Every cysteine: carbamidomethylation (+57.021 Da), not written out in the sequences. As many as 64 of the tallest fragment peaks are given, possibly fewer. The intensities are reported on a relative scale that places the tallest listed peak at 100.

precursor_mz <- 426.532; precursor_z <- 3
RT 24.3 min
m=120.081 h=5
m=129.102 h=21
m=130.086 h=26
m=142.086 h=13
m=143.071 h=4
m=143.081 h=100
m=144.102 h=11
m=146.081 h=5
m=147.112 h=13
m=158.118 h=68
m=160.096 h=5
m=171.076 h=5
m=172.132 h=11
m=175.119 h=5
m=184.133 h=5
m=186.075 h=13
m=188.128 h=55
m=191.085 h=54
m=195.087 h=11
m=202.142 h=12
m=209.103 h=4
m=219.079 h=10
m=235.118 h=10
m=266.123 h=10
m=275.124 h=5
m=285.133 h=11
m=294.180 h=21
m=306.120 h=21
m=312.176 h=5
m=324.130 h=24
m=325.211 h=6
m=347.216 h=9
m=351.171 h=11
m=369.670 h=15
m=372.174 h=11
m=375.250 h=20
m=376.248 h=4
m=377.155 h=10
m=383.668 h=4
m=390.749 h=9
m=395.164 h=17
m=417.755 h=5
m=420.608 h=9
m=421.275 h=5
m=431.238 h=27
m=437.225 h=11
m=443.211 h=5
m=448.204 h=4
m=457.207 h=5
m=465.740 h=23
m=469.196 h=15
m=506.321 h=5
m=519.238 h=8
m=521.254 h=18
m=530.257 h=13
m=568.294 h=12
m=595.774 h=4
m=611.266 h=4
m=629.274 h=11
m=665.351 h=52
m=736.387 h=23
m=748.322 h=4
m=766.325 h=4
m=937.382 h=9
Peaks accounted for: 120.081 = immonium F; 129.102 = y1-H2O; 130.086 = y1-NH3; 147.112 = y1; 191.085 = a2; 219.079 = b2; 266.123 = int GHA; 294.180 = y2; 306.120 = int EGH-H2O; 324.130 = int EGH; 372.174 = int PHH; 395.164 = int EGHA; 431.238 = y3; 437.225 = y7++; 443.211 = int HAPH; 465.740 = y8++; 521.254 = y9-H2O++; 530.257 = y9++; 568.294 = y4; 595.774 = y10++; 665.351 = y5; 736.387 = y6
Proposed peptide: SMEGHAPHHFK [firm, 99%]
Protein: 2-phosphoxylose phosphatase 1 (PXYLP1, Q8TE99); Location: 77-87; Taxon: Homo sapiens; Observed mass: 1276.574 Da; Order not fixed by the main ion series: none

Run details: Derived from Homo sapiens. Sample details: run type: fraction series; strain: HEK293; material: cells; dose: 250 µg peptide; fraction: 06. Digestion enzyme: trypsin. Fragmentation used: HCD.